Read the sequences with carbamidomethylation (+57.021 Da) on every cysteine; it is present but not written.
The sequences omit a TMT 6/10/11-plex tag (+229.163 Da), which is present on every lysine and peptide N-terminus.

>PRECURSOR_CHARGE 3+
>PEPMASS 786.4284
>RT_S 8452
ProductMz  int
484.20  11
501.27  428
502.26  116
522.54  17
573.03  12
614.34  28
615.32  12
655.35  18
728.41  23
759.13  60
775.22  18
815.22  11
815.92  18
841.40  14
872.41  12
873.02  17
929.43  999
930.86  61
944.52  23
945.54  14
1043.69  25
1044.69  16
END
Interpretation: NLWTSIVTDQELNIPTQR, probability 0.90
Mass error: +1.9 ppm
Matched intensity: 89%
From protein: Sey1/RHD3-like three-helix bundle domain-containing protein (PAPYR_8143, A0ABQ8UDY4)
Protein's organism: Paratrimastix pyriformis
Observed mass: 2356.263 Da
Peak identities: y4 = 501.27 | y5 +I = 614.34 | y6 +N = 728.41 | b6 = 944.52 | b7 +V = 1043.69 | b11^2 = 759.13 | b14^2 +LNI = 929.43 | y4 isotope = 502.26 | b6 isotope = 945.54 | b7 isotope = 1044.69

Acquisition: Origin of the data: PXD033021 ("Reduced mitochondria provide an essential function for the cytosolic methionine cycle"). Taxonomy: Paratrimastix pyriformis. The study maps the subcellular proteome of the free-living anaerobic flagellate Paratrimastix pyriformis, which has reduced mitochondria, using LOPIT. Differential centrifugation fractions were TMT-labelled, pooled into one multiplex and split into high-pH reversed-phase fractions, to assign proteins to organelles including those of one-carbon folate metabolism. Sample conditions: material: cells; tmt channels: differential centrifugation subcellular fractions (LOPIT). For digestion, trypsin was used. Data were collected with CID fragmentation on Orbitrap Fusion. The fragment scans are low resolution (about ±0.5 m/z).